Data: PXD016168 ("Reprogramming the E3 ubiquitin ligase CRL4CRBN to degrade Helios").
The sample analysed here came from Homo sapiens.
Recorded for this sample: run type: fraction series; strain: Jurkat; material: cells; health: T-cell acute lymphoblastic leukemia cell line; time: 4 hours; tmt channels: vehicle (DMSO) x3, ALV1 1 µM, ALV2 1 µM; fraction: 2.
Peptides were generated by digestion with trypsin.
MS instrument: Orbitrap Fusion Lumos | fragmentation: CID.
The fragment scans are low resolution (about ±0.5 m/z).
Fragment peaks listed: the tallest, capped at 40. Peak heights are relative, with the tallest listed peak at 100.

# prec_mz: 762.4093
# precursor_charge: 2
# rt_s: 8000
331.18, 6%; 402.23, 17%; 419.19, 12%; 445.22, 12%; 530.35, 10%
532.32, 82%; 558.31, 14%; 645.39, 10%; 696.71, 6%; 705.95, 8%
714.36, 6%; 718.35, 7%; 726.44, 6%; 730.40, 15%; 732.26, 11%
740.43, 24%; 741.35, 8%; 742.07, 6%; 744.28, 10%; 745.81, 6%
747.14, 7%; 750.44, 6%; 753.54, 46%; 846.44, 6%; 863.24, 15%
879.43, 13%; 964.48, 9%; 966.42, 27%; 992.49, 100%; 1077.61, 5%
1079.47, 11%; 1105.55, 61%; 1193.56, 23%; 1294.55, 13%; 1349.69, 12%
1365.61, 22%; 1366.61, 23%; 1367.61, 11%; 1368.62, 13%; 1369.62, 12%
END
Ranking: {"(tmt)-TNLSSMELPFR": "99%"}
Molecular formula: C64[13C]4H111N16[15N]O20S | Monoisotopic mass: 1522.8017 Da | Explained intensity: 69% | Bond coverage: 8 of 10 | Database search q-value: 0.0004 | Taxon: Homo sapiens | Observed mass: 1522.804 Da | Residues the ladder does not order: M6-E7, P9-F10
Explained peaks: 331.18 b1 | 402.23 y3-NH3 | 419.19 y3 | 445.22 b2 | 530.35 a3 | 532.32 y4 | 558.31 b3 | 645.39 b4 | 714.36 b5-H2O | 732.26 b5 | 753.54 precursor-H2O 2+ | 846.44 b6-NH3 | 879.43 y7 | 964.48 a7 | 966.42 y8 | 992.49 b7 | 1077.61 a8 | 1079.47 y9 | 1105.55 b8 | 1193.56 y10 | 1349.69 b10